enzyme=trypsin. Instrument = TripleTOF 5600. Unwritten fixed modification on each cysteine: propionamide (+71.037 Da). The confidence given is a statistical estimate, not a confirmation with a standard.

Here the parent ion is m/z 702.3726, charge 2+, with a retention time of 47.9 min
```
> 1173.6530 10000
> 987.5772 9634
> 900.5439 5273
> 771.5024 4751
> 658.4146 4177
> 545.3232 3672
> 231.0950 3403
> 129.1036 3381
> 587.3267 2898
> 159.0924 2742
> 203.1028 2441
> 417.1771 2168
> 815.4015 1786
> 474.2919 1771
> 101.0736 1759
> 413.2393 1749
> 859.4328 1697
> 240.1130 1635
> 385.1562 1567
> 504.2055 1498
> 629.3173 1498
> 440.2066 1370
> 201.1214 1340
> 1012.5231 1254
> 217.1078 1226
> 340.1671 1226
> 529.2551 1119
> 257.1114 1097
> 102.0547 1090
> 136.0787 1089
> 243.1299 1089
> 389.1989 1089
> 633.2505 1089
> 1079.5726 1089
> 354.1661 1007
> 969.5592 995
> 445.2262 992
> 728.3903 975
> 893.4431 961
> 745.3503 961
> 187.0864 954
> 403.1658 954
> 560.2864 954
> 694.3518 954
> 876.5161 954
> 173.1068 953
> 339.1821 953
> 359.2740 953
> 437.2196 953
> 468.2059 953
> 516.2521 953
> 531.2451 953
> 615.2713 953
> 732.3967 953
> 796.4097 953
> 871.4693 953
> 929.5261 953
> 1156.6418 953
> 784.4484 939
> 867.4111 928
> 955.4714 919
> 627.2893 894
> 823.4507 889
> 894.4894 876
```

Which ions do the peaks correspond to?
474.29 [y4] | 545.32 [y5] | 658.41 [y6] | 771.50 [y7] | 900.54 [y8] | 987.58 [y9] | 1173.65 [y10] | 587.33 [y10(2+)] | 231.10 [b2] | 417.18 [b3] | 504.21 [b4] | 633.25 [b5] | 859.43 [b7] | 129.10 [y1-H2O] | 969.56 [y9-H2O] | 1156.64 [y10-NH3] | 203.10 [a2] | 413.24 [internal LLAD] | 102.05 [immonium E] | 159.09 [immonium W]

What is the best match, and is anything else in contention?
TEWSELLADLVK
Match confidence: 99%
Other contenders: none in contention